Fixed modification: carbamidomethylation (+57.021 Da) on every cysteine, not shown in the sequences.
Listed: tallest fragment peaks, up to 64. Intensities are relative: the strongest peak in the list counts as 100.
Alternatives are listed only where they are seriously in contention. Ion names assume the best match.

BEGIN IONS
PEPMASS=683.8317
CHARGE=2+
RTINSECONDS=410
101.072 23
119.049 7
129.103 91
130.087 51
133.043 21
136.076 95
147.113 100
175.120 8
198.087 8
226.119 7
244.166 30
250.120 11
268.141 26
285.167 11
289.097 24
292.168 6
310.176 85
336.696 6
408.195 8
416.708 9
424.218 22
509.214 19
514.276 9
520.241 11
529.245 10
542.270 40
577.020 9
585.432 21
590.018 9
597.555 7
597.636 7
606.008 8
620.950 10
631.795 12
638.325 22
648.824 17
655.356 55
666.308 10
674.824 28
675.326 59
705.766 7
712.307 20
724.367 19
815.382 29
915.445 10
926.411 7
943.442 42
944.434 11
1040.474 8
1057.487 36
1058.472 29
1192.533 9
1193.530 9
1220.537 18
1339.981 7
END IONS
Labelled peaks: 147.113: y1 +K, 310.176: y2 +Y, 424.218: y3 +N, 712.307: y5 +CQ, 285.167: b2 +QR, 542.270: b4 +QE, 655.356: b5 +I, 815.382: b6 +C, 408.195: b6++, 943.442: b7 +Q, 1057.487: b8 +N, 529.245: b8++, 1220.537: b9 +Y, 129.103: y1-H2O, 130.087: y1-NH3, 292.168: y2-H2O, 268.141: b2-NH3, 638.325: b5-NH3, 926.411: b7-NH3, 520.241: b8-H2O++, 101.072: a1, 514.276: a4, 915.445: a7, 674.824: precursor-H2O++, 675.326: precursor-NH3++, 289.097: int. CQ, 133.043: immonium C(cam), 136.076: immonium Y
First choice: QRQEICQNYK
Estimated probability: 99%
Runners-up: none in contention
Mods: only the fixed ones; Calculated monoisotopic mass: 1365.6459 Da; Precursor error: +2.1 ppm; Share of listed intensity explained: 75%; Cleavages seen: 7 of 9; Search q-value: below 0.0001; Stretches of unproven order: Q1-R2, Q3-E4

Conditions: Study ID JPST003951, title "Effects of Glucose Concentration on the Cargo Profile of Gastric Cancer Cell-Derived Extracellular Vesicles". Sample from Mus musculus. The sample: strain: GAN-KP gastric cancer cells; material: extracellular vesicles from conditioned medium. The enzyme used for digestion was trypsin. The instrument was Q Exactive.